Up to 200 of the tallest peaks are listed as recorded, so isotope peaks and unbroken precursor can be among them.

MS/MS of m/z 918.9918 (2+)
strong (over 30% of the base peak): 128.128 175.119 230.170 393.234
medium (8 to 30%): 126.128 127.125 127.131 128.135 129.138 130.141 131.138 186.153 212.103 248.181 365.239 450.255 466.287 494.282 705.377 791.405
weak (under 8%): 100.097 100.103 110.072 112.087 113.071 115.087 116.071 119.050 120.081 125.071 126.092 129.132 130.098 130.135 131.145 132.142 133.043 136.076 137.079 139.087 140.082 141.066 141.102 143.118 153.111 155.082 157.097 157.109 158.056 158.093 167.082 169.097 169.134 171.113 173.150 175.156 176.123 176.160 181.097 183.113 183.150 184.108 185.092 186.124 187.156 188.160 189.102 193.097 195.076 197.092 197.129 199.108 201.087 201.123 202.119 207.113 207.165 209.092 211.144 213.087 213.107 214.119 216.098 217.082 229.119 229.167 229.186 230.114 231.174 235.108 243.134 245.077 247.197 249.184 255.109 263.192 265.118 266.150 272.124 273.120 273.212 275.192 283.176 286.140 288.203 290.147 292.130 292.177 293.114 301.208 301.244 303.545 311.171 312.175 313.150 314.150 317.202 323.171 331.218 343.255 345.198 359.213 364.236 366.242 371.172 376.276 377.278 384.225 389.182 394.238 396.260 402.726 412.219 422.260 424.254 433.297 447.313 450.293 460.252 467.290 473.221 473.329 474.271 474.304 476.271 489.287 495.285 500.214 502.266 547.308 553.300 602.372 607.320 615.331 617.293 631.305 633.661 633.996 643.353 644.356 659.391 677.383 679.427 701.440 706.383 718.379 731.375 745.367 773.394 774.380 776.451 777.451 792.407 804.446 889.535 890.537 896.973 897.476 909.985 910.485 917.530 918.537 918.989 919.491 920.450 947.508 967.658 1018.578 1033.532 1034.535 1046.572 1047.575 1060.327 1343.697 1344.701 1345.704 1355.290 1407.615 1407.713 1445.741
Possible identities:
  [TMT6plex]-YTPNVIEPSFGIDR [99%]
Molecular formula: C81[13C]4H130N19[15N]O25
Calculated monoisotopic mass: 1835.9621 Da
Share of listed intensity explained: 78%
Cleavages seen: 9 of 13
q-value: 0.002
Source protein: glycine--tRNA ligase (EMIHUDRAFT_454835, R1DQ22)
Position in protein: 438-451
Taxon: Emiliania huxleyi
Neutral mass: 1835.969 Da
Order taken from the database: P3-N4, I6-E7, P8-S9, G11-I12
What each peak is: 230.170: tag ion, 393.234: b1+, 175.119: y1+, 128.128: reporter, 129.138: reporter, 365.239: a1+, 127.125: reporter, 128.135: reporter, 127.131: reporter, 126.128: reporter, 494.282: b2+, 131.138: reporter, 130.141: reporter, 791.405: y7+, 466.287: a2+, 212.103: int PN, 705.377: b4+, 136.076: imm Y, 804.446: b5+, 120.081: imm F, 311.171: int PNV, 394.238: b1+ 13C, 167.082: int PS-H2O, 792.407: y7+ 13C, 918.989: precursor++, 231.174: tag ion 13C, 129.132: reporter, 158.093: y1-NH3+, 776.451: a5+, 1046.572: b7+, 130.135: reporter, 1343.697: y12+, 495.285: b2+ 13C, 476.271: b2-H2O+, 919.491: precursor++ 13C, 366.242: a1+ 13C, 273.120: y2-NH3+, 143.118: int GI-CO, 389.182: int PSFG, 207.113: int SF-CO, 1344.701: y12+ 13C, 1047.575: b7+ 13C, 199.108: int TP, 112.087: imm R-NH3, 185.092: int PS, 467.290: a2+ 13C, 1033.532: y9+, 1018.578: a7+, 617.293: int PSFGID, 157.109: y1-H2O+, 1034.535: y9+ 13C, 214.119: int NV, 412.219: int TPNV, 607.320: y5+, 181.097: int TP-H2O, 773.394: y7-H2O+, 235.108: int SF, 460.252: y4+, 910.485: precursor-H2O++ 13C, 677.383: a4+, 171.113: int GI, 777.451: a5+ 13C, 286.140: int GID, 213.107: int PN 13C, 176.123: y1+ 13C, 313.150: int TPN, 1345.704: y12+ 13C2, 553.300: int PNVIE, 186.124: int NV-CO, 909.985: precursor-H2O++, 131.145: reporter, 243.134: int IE, 184.108: int PN-CO, 292.130: int SFG, 312.175: int PNV 13C, 774.380: y7-NH3+, 502.266: int PSFGI, 229.119: int ID, 201.123: int ID-CO, 157.097: int PS-CO, 706.383: b4+ 13C, 424.254: int PNVI, 290.147: y2+, 132.142: reporter 13C, 137.079: imm Y 13C

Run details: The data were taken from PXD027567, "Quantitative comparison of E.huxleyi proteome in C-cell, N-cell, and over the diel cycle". The sample comes from Emiliania huxleyi. Proteins were subjected to digestion with trypsin. Fragmentation by HCD; spectra measured on Q Exactive HF.